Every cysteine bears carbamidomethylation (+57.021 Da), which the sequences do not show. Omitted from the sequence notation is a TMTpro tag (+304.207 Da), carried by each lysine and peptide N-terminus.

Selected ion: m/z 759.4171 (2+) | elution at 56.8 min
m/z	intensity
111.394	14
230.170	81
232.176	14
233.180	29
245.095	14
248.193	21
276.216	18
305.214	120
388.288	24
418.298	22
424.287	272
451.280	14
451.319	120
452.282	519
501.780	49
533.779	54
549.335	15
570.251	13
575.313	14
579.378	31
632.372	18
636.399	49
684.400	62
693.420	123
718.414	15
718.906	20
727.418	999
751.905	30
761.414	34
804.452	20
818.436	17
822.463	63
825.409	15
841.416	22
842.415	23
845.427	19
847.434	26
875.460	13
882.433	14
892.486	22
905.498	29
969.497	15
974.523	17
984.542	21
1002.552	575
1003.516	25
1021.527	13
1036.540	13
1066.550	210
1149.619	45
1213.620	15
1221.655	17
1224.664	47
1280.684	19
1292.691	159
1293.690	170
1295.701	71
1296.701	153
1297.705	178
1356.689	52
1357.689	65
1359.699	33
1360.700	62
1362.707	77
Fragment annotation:
727.418: prec-CH4SO++
1002.552: y7-CH4SO
452.282: b1
424.287: a1
1066.550: y7
693.420: y4
305.214: cleaved tag
451.319: y1
822.463: y5
533.779: y7++
501.780: y7-CH4SO++
636.399: y3
761.414: b4-CH4SO
579.378: y2
905.498: y6-CH4SO
1003.516: b7-CH4SO
804.452: y5-H2O
632.372: b3-CH4SO
818.436: b5-CH4SO
825.409: b4
969.497: y6
549.335: b2
882.433: b5
875.460: b6-CH4SO
Assignment: FPM(+15.99)EGGQK
Certainty: 0.99
Modifications: oxidation on M3
Chemical formula: C55[13C]14H110N12[15N]4O19S
Mass error: -0.6 ppm
Explained intensity: 66%
Bonds covered: 7 of 7
Source protein: SH3 and PX domain-containing protein 2B (SH3PXD2B, A1X283)
Taxon: Homo sapiens
Residues the ladder does not order: none

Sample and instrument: Organism of origin: Homo sapiens. Sample details: strain: GSC456; material: glioblastoma stem cells; health: glioblastoma; fraction: 04. For digestion, trypsin was used. Instrument and fragmentation method: Orbitrap Fusion Lumos, HCD.